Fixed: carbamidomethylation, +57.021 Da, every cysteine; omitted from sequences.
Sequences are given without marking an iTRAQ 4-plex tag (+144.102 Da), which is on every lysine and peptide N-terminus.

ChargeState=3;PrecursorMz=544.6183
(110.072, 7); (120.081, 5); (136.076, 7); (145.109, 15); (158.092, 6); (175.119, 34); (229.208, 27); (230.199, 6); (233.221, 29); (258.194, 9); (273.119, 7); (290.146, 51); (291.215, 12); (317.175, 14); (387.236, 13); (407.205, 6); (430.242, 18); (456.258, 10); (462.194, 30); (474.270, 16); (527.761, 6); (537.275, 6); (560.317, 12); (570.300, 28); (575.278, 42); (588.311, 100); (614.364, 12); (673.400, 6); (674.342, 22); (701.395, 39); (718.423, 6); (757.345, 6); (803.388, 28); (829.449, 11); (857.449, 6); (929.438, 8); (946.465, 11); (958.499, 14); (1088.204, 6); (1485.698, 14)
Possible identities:
* LESNLQEVLGDDR, probability 0.99
Modifications: only the fixed ones; Molecular formula: C65[13C]3H114N19[15N]O26; Precursor error: +2.9 ppm; Bonds covered: 11 of 12; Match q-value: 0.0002; Residues the ladder does not order: G10-D11
Fragment assignments:
intact tag	145.109
y(1)-NH3	158.092
y(1)	175.119
a(1)	230.199
b(1)	258.194
y(2)-NH3	273.119
y(2)	290.146
b(2)	387.236
b(3)-H2O	456.258
y(4)	462.194
b(3)	474.270
a(4)	560.317
b(4)-H2O	570.300
y(5)	575.278
b(4)	588.311
a(5)	673.400
y(6)	674.342
b(5)	701.395
y(7)	803.388
b(6)	829.449
b(7)	958.499

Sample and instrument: In terms of species, the sample is from Neisseria gonorrhoeae. Conditions of this sample: material: cells; medium: GC agar; time: 20 h growth; extract: whole-cell lysate, tryptic peptides; itraq channels: reference strain ATCC 49226 (114) and three cephalosporin-resistant clinical isolates (115, 116, 117). Proteins were proteolysed with trypsin. Tandem mass spectra were obtained on Q Exactive.